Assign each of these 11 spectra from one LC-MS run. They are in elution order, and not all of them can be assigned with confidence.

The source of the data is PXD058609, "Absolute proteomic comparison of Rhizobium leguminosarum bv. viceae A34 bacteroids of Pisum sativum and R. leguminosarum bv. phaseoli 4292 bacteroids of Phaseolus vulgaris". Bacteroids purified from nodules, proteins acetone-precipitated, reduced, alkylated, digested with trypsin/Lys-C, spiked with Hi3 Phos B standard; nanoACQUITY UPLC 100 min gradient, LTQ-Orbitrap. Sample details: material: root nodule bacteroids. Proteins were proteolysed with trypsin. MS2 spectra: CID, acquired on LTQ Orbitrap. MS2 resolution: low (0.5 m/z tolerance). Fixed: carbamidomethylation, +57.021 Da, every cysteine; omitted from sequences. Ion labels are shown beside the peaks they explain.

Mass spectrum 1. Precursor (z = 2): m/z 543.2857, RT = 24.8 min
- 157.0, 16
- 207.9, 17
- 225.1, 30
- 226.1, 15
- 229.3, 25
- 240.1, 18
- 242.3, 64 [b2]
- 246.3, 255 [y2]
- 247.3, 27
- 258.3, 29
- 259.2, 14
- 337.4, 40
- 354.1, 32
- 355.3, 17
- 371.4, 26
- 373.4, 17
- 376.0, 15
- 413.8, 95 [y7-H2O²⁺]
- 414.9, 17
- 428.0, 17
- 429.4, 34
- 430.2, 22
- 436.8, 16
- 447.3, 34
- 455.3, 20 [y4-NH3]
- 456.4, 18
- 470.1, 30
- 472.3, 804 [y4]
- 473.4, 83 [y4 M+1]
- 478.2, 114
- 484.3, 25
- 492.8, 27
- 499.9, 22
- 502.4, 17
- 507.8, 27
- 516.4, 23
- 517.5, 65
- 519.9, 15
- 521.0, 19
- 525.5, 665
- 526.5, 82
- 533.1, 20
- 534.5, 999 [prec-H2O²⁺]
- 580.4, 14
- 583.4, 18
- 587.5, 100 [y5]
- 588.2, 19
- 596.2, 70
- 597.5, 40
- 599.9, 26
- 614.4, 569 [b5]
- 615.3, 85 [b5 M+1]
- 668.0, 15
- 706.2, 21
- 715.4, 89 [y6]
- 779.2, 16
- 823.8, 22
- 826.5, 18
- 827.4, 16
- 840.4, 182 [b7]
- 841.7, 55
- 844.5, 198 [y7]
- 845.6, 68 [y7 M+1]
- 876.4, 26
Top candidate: LQEKDPEAR - 95%
Monoisotopic mass: 1084.5513 Da; Backbone bonds with an ion: 5 of 8; Order not shown by the fragments: L1-Q2, P6-E7, A8-R9

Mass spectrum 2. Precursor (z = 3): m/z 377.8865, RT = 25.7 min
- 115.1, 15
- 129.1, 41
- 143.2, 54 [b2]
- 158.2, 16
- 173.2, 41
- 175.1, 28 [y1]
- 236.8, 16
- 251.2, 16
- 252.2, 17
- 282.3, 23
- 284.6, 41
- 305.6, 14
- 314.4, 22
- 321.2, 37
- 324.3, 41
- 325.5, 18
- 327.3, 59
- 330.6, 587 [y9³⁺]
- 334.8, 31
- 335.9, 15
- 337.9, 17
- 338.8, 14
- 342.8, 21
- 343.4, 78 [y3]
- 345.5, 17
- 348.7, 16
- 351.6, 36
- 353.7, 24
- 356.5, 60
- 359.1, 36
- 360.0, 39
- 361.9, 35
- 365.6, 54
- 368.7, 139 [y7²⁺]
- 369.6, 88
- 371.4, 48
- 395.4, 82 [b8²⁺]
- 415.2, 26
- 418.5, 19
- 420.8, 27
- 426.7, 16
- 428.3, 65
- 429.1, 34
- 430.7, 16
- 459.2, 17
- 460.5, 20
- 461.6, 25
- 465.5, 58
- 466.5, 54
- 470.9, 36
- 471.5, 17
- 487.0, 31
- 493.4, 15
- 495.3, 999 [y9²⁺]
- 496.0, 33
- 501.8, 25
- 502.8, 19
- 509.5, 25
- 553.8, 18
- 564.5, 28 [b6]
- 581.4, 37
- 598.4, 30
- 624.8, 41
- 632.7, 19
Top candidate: AAPRPAPQPAR - 75%

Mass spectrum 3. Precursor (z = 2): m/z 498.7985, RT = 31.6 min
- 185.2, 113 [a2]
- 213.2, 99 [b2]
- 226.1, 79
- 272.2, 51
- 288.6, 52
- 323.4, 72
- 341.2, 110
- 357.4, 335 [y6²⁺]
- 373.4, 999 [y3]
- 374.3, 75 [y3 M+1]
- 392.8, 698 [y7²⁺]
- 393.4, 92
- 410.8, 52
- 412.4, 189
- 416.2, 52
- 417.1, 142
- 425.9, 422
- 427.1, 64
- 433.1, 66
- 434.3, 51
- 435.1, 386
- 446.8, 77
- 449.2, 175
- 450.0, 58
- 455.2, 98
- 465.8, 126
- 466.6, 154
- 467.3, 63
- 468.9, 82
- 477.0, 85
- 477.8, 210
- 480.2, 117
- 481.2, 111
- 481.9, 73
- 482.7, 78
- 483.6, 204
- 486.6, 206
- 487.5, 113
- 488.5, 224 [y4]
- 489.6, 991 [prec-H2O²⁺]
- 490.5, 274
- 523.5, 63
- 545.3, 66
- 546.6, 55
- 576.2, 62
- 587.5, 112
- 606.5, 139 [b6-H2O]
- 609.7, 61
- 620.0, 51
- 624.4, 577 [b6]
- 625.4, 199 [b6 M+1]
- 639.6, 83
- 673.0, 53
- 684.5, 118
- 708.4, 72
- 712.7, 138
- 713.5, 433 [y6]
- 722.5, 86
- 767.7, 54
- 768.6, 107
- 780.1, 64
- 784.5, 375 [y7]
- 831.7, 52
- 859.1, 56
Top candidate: VIAPKDPTR - 80%

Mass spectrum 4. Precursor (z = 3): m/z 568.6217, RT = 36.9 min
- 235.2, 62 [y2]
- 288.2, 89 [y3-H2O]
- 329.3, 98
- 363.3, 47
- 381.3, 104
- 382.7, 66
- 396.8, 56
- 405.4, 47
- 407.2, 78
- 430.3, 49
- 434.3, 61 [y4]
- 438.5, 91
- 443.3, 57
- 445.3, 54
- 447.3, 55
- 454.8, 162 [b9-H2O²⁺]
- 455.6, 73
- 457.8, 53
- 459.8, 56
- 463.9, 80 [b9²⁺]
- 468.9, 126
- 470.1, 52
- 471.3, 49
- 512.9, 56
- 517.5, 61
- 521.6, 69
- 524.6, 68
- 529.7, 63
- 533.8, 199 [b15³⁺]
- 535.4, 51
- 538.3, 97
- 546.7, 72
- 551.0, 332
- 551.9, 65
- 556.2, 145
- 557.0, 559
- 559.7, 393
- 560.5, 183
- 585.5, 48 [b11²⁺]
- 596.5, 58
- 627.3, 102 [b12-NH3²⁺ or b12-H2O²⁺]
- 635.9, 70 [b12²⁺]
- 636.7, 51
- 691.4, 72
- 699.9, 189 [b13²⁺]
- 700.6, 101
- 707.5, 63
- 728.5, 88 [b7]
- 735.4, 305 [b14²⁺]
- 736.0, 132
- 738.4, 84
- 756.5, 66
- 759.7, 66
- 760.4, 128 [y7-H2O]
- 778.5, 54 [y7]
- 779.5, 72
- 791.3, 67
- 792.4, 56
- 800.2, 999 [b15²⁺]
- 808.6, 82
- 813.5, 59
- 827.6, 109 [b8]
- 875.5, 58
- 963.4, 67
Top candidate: KNTPSAEVVDQTKAES - 95%
Monoisotopic mass: 1702.8374 Da; Backbone bonds with an ion: 8 of 15; Order not shown by the fragments: K1-E7, D10-Q11

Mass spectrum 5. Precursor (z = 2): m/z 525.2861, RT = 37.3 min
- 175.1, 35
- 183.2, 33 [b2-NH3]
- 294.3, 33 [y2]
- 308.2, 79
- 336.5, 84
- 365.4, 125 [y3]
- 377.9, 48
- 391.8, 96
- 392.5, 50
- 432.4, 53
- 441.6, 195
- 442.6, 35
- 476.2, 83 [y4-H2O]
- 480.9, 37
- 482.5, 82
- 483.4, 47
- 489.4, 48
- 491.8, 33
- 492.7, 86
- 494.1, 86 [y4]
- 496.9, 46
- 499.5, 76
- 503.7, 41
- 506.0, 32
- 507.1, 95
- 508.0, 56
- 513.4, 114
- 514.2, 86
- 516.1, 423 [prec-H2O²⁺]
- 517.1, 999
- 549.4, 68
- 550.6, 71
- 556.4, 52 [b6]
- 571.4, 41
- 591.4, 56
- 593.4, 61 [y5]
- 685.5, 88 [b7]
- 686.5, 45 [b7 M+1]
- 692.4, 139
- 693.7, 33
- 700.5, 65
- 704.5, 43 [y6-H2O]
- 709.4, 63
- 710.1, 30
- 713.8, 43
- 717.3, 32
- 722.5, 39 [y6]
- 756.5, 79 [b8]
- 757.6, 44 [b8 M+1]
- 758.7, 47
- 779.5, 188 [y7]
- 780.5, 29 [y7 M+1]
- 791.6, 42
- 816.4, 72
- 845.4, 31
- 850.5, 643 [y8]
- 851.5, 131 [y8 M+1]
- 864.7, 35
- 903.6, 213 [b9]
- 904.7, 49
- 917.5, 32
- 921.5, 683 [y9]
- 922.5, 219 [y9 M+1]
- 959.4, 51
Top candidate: KAAGEVEAFK - 99%
Monoisotopic mass: 1048.5553 Da; Backbone bonds with an ion: 9 of 9; Protein: ABC transporter substrate-binding protein (E0H31_20075, A0A8G2IWG5); Species: Rhizobium leguminosarum; Order not shown by the fragments: none

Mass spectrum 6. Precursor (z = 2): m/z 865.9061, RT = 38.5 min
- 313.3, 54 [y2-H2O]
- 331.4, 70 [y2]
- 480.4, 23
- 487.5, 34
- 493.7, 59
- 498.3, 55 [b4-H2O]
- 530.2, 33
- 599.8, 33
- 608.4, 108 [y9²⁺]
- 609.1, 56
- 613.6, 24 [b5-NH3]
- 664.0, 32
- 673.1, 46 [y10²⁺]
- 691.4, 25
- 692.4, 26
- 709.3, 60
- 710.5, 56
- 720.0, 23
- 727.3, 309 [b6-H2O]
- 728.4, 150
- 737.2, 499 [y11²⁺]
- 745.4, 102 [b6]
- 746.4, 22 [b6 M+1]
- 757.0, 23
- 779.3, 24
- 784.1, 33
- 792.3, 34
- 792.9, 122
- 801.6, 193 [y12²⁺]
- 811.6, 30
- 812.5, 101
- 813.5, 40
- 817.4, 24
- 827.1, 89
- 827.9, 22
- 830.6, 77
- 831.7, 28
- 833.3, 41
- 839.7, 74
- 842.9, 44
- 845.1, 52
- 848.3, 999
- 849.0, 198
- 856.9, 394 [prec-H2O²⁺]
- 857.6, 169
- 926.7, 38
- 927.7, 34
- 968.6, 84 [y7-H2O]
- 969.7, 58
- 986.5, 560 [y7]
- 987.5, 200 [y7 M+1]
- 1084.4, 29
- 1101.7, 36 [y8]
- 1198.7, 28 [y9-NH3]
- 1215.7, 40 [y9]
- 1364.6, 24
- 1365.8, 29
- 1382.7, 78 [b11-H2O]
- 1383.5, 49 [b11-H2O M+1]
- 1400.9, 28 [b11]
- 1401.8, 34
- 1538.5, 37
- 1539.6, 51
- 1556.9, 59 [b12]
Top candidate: EEKENDYYLSERR - 98%
Monoisotopic mass: 1729.7907 Da; Backbone bonds with an ion: 8 of 12; Order not shown by the fragments: Y7-E11

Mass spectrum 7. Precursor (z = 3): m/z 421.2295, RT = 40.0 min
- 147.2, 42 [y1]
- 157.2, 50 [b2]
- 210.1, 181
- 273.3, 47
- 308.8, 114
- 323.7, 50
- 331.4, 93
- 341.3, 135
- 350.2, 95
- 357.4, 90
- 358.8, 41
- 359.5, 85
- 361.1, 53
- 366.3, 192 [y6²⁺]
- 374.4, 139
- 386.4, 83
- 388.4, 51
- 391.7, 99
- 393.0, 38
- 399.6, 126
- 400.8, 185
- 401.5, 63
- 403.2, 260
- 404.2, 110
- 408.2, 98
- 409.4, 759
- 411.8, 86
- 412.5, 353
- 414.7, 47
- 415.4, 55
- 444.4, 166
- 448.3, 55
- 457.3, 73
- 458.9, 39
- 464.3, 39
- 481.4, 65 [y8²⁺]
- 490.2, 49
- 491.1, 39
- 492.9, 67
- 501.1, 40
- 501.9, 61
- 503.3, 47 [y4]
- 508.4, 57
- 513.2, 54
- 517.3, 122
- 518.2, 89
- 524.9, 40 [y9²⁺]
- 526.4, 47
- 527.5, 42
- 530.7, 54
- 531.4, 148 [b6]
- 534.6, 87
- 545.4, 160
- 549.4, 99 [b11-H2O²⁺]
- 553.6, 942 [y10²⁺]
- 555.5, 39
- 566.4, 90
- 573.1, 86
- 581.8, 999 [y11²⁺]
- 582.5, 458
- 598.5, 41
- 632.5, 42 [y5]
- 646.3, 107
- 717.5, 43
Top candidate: VGGSTEVEVKEK - 90%
Monoisotopic mass: 1260.6561 Da; Backbone bonds with an ion: 8 of 11; Order not shown by the fragments: T5-E6, V9-E11

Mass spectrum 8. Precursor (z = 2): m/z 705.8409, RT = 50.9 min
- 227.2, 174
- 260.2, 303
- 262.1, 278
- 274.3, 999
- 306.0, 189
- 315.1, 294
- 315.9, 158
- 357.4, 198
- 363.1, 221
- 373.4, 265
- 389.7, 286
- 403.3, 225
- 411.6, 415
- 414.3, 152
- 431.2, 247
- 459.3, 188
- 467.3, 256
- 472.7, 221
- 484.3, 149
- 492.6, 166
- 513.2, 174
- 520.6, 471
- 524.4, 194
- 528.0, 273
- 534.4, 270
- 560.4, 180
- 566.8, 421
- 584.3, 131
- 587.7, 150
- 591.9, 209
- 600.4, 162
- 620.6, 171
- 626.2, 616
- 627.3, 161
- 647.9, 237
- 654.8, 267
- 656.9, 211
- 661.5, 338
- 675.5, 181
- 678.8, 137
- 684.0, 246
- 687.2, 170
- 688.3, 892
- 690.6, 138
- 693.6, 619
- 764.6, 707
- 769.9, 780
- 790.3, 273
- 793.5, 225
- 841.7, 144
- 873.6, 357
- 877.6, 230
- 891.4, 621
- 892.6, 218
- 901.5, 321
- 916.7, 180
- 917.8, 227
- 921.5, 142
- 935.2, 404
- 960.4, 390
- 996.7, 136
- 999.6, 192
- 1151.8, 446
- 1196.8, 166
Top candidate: unassigned

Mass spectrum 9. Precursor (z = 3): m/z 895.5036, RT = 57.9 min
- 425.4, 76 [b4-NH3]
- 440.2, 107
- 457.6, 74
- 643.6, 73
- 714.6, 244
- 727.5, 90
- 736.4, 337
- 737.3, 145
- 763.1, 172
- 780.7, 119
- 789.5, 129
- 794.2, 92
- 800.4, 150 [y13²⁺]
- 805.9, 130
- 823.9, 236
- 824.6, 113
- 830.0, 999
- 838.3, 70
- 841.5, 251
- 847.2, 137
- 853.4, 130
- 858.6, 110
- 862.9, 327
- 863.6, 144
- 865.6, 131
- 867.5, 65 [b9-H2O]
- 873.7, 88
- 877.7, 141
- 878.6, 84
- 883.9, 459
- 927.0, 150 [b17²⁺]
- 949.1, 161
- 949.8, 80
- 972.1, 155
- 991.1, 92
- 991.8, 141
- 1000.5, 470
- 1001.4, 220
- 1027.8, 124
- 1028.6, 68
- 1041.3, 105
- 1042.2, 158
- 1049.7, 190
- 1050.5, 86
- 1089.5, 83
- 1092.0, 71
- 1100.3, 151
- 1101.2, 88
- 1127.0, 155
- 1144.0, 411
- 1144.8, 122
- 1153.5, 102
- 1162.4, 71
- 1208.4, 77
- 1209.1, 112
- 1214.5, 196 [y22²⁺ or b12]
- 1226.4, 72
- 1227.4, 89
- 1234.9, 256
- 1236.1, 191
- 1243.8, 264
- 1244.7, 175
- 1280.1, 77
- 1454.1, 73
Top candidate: EQIASVTGVISEQQRLICQGKVLK - 30%

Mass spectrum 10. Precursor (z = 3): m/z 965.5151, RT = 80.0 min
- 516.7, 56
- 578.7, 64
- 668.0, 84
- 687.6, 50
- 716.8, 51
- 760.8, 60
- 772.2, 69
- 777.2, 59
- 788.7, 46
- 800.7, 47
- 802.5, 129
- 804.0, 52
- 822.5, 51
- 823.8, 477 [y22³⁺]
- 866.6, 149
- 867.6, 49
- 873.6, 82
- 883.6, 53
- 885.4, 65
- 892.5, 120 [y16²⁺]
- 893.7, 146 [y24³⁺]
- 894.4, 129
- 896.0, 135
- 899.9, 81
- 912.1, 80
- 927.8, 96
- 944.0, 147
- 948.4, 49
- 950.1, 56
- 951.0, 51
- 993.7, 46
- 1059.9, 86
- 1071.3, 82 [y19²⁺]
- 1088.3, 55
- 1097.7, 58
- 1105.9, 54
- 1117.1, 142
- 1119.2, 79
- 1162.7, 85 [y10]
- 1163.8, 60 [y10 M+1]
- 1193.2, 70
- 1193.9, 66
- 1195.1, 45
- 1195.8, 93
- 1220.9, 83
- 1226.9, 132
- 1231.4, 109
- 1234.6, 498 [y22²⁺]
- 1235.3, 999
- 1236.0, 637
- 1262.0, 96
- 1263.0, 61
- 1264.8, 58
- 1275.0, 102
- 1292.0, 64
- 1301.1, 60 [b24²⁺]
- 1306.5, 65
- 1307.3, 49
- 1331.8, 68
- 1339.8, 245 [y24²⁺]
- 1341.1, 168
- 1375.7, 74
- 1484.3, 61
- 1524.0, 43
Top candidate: SEPIPETNNEPVKVVVGENLQDIVFK - 90%
Monoisotopic mass: 2893.5073 Da; Backbone bonds with an ion: 6 of 25; Protein: Protein disulfide-isomerase (PHAVU_009G126800g, V7AV18); Species: Phaseolus vulgaris; Order not shown by the fragments: S1-E2, P3-I4, P5-T7, N8-E10, P11-V16, G17-V24, F25-K26

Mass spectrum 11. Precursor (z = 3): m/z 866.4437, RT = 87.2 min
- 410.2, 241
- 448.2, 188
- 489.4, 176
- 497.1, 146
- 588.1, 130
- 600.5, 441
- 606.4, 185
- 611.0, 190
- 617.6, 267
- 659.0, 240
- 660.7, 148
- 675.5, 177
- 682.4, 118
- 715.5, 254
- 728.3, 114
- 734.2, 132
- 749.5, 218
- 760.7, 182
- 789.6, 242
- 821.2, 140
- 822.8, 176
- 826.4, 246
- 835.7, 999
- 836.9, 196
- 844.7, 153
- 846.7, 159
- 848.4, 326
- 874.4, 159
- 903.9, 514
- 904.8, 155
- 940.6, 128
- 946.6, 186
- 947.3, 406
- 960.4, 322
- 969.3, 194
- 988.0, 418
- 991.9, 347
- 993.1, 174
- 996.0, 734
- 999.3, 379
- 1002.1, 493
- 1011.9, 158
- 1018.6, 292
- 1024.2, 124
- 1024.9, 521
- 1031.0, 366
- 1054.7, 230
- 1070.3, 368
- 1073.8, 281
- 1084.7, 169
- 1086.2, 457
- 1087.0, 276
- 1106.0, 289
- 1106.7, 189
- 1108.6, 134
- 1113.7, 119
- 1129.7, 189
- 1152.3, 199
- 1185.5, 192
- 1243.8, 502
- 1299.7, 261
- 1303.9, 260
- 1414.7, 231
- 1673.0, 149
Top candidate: no confident match